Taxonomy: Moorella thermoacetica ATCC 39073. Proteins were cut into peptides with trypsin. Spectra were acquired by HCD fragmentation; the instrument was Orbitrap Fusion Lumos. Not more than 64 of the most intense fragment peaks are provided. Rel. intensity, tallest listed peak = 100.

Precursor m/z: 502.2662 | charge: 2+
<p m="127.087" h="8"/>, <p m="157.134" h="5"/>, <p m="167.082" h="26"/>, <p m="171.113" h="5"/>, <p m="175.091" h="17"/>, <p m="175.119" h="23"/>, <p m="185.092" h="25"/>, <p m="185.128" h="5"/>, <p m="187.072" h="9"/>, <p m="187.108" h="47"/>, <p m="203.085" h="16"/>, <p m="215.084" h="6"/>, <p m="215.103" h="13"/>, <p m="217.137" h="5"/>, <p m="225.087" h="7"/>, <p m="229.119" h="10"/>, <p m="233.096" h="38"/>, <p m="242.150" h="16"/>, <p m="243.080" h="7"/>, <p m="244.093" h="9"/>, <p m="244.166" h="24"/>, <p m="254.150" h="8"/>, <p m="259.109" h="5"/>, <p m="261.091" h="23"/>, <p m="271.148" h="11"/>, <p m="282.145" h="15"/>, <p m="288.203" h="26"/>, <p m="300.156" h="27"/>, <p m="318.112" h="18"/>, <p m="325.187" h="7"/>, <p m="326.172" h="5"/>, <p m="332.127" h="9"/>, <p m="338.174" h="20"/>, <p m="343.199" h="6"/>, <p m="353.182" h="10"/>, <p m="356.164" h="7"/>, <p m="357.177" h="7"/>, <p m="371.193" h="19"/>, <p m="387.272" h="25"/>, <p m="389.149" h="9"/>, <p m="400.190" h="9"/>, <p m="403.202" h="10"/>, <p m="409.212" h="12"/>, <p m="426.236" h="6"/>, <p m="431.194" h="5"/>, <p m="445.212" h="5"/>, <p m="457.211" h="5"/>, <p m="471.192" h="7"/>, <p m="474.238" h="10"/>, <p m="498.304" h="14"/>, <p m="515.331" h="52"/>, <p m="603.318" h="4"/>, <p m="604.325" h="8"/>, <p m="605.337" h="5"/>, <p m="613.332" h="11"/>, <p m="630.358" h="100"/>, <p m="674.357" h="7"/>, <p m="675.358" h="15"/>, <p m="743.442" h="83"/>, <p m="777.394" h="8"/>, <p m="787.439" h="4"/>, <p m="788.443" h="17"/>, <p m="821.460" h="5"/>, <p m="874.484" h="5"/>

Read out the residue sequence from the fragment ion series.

The precursor at m/z 502.2662 with charge 2+ has a neutral mass of 1002.518 Da.

The y ladder begins at 19.018 (water plus a proton) and is read from the C-terminus:
y1 175.119: +156.101 = R
y2 288.203: +113.084 = L/I
y3 387.272: +99.069 = V
y4 515.331: +128.059 = Q
y5 630.358: +115.027 = D
y6 743.442: +113.084 = L/I
y7 874.484: +131.042 = M
Difference between MH+ and the last y ion: 129.04 = E

The sequence assigned to this spectrum is EMLDQVLR, and its computed mass is 1002.517 Da. The mass differences alone cannot distinguish L from I.

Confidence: 99%
Peak annotations: 175.12 y1 | 288.20 y2 | 387.27 y3 | 515.33 y4 | 630.36 y5 | 743.44 y6 | 874.48 y7 | 261.09 b2 | 498.30 y4-NH3 | 613.33 y5-NH3 | 243.08 b2-H2O | 356.16 b3-H2O | 471.19 b4-H2O | 233.10 a2 | 229.12 internal-LD | 244.09 internal-DQ | 357.18 internal-LDQ